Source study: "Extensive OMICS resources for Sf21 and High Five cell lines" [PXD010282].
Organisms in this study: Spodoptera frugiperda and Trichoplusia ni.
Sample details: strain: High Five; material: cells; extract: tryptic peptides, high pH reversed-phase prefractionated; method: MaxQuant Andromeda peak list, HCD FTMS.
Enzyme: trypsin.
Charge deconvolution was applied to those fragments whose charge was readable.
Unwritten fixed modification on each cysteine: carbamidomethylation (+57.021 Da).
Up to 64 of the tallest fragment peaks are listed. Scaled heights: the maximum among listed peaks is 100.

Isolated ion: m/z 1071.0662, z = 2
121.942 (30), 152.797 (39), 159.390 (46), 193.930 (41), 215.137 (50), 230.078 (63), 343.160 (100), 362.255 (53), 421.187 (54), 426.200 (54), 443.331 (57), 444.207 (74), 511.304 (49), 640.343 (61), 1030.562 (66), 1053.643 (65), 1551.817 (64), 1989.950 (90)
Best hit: NDLTFLDLTVQQIEHLNK
How sure: good, 90%
PTMs: none | Formula: C95H153N25O31 | Calculated monoisotopic mass: 2140.1164 Da | Neutral mass: 2140.118 Da
Labelled peaks:
121.942 30 ?
152.797 39 ?
159.390 46 ?
193.930 41 ?
215.137 50 ?
230.078 63 b2
343.160 100 b3
362.255 53 ?
421.187 54 ?
426.200 54 b4-18
443.331 57 ?
444.207 74 b4
511.304 49 y4
640.343 61 y5
1030.562 66 ?
1053.643 65 ?
1551.817 64 ?
1989.950 90 ?